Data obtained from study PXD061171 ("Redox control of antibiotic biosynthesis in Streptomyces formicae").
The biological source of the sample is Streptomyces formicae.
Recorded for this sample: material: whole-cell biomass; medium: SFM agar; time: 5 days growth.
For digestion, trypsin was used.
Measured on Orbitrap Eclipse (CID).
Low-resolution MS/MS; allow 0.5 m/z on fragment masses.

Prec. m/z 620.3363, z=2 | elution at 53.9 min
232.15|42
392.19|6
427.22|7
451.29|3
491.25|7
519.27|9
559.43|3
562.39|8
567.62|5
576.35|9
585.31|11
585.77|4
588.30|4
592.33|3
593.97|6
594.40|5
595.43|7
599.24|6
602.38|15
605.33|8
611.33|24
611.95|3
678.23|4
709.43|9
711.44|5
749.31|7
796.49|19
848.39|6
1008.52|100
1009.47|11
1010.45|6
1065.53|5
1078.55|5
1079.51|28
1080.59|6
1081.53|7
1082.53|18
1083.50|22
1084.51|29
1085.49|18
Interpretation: (tmtpro)-SVAFSPDGR [99%]
Mass error: +0.0 ppm
Matched intensity: 51%
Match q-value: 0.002
From protein: High-affnity carbon uptake protein Hat/HatR (KY5_4304c, A0A291QCH2)
Protein's organism: Streptomyces formicae
Order not shown by the fragments: P6-D7
Fragment annotation:
- 232.15: y2
- 392.19: b1
- 427.22: y4-NH3
- 491.25: b2
- 562.39: b3
- 611.33: prec-H2O(2+)
- 678.23: y6
- 709.43: b4
- 749.31: y7
- 796.49: b5
- 848.39: y8
- 1008.52: b7
- 1009.47: b7 13C
- 1065.53: b8